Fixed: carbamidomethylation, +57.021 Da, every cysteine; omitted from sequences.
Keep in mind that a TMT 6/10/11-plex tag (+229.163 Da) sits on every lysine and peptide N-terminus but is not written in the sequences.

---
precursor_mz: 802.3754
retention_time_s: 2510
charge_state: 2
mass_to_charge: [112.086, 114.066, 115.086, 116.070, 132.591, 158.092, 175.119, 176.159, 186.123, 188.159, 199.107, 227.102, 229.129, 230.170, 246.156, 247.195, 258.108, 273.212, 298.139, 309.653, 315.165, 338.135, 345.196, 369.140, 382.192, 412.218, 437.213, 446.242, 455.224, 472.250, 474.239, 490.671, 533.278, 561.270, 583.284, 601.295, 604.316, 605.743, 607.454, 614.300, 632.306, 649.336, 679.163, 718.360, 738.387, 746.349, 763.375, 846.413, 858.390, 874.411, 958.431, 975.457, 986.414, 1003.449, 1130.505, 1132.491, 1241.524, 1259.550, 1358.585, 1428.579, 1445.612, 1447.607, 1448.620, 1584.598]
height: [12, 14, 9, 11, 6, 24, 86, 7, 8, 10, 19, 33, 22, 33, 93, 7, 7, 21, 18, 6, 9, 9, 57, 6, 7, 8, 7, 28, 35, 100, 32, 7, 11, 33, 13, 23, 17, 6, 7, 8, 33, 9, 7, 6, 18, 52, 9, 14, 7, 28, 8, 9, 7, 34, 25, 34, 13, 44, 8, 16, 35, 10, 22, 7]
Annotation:
y1 175.12
y2 246.16
y4 472.25
y5 601.30
y7 858.39
y10 1130.51
y11 1259.55
b1 345.20
b2 474.24
b3 561.27
b4 632.31
b5 746.35
b6 874.41
b7 1003.45
b8 1132.49
b10 1358.59
y1-NH3 158.09
y2-NH3 229.13
y4-NH3 455.22
y5-H2O 583.28
b4-H2O 614.30
a2 446.24
a3 533.28
a4 604.32
a6 846.41
a7 975.46
internal EP-CO 199.11
internal EP 227.10
internal QE 258.11
internal PEA 298.14
imm. R-NH3 112.09
tag ion 230.17
Proposed peptides:
* DESANQEEPEAR (prob. 0.99)
Modifications: only the fixed ones
Mass error: +2.4 ppm
Intensity explained: 75%
Bonds covered: 10 of 11
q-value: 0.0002
Neutral mass: 1602.736 Da
Order taken from the database: P9-E10

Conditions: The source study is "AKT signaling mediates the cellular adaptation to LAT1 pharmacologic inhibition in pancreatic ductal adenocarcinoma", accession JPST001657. The sample under study is from Homo sapiens. Sample details: strain: MIA PaCa-2; material: cells. Protease: trypsin. Instrument = Q Exactive.